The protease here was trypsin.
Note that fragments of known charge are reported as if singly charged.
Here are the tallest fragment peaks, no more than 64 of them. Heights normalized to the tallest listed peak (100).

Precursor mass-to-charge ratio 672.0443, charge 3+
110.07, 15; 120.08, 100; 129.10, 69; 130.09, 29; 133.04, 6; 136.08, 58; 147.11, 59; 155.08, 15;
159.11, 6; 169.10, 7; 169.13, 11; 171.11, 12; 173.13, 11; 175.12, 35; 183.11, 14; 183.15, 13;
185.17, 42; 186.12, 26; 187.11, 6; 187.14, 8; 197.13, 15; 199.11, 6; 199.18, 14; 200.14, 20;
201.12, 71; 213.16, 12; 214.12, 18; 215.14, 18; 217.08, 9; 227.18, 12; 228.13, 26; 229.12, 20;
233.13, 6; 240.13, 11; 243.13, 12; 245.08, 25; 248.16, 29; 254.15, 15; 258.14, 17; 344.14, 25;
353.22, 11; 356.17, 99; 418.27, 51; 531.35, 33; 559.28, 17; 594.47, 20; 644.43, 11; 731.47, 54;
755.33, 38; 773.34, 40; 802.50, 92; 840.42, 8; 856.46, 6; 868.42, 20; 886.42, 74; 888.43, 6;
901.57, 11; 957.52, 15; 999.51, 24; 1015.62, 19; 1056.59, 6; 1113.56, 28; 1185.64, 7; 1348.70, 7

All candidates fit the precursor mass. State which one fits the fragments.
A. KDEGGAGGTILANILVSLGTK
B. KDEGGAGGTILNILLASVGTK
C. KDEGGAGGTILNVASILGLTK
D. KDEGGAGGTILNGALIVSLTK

Option C, KDEGGAGGTILNVASILGLTK.

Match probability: 99%
Peak annotations: y1-H2O (129.10), y1-NH3 (130.09), y1 (147.11), internal VA (171.11), internal NV-CO (186.12), internal TI-CO (187.14), internal TI-H2O (197.13), internal IL-CO (199.18), internal LN-CO (200.14), y4-NH3^2 (201.12), internal NV (214.12), internal TI (215.14), internal DE-CO (217.08), internal IL (227.18), internal LN (228.13), internal VAS-H2O (240.13), internal DE (245.08), y2 (248.16), internal VAS (258.14), y4 (418.27), y5 (531.35), y6 (644.43), y7 (731.47), b9-H2O (755.33), b9 (773.34), y8 (802.50), b10-H2O (868.42), b10 (886.42), y9 (901.57), b11 (999.51), y10 (1015.62), b12 (1113.56)